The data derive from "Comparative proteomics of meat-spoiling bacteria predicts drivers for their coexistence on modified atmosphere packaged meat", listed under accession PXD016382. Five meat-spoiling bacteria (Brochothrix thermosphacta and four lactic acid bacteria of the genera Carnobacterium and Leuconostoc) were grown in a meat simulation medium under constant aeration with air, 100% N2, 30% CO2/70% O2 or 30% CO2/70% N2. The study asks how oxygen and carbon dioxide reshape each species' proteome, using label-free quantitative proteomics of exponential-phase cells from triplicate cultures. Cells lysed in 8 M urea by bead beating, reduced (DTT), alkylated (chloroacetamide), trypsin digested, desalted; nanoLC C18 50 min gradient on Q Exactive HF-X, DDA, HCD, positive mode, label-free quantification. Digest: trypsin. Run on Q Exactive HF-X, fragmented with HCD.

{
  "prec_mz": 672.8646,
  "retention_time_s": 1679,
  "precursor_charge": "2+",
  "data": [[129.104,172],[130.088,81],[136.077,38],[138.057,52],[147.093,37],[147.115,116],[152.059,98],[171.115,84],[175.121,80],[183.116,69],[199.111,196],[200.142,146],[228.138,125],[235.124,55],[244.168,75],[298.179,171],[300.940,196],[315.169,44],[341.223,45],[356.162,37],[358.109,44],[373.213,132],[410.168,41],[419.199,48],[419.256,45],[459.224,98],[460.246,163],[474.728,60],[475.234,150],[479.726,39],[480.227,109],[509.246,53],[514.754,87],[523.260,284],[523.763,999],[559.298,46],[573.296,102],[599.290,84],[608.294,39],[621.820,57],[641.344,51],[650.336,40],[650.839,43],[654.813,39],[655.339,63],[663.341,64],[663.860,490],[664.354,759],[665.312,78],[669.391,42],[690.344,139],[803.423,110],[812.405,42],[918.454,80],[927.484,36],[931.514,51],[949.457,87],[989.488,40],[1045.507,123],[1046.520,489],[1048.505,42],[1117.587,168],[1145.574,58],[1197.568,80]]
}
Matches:
1) QVADKITESPEK (firm, 99%)
Mods: none
Formula: C57H97N15O22
Calculated mass: 1343.6933 Da
Precursor mass error: +15.9 ppm
Share of listed intensity explained: 36%
Bonds covered: 7 of 11
Measured neutral mass: 1343.715 Da
Assigned peaks:
129.104 y1-H2O+
130.088 y1-NH3+
147.115 y1+
171.115 internal-VA
200.142 a2+
228.138 b2+
315.169 internal-ADK
373.213 y3+
460.246 y4+
559.298 y10++
663.860 p-H2O++
664.354 p-NH3++
690.344 y6+
803.423 y7+
931.514 y8+
1117.587 y10+